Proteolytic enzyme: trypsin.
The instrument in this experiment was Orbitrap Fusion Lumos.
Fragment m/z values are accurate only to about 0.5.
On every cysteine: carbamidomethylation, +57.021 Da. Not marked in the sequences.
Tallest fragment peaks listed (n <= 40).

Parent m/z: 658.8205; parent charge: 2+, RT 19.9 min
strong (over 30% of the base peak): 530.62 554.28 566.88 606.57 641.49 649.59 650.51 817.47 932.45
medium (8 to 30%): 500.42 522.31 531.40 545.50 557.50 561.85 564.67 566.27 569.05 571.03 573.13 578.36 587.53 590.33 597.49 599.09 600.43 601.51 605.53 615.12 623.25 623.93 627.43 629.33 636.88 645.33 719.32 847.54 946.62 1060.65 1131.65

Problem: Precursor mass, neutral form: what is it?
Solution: 1315.626 Da, i.e. (m/z − 1.00728) × 2.

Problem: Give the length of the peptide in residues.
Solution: It has 12 residues.

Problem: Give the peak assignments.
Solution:
645.33: y5
817.47: y7
932.45: y8
1060.65: y9
1131.65: y10
500.42: b5
627.43: y5-H2O
557.50: b6 or y10-H2O++
649.59: p-H2O++

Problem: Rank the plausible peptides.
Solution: ANAKDGDYVHAR (confident)

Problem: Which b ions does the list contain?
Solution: b5.

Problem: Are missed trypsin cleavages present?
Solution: The sequence shows 1: after K4.

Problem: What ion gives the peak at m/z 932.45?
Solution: The ion y8 gives the peak at m/z 932.45; it corresponds to the last 8 residues (DGDYVHAR), charge 1+.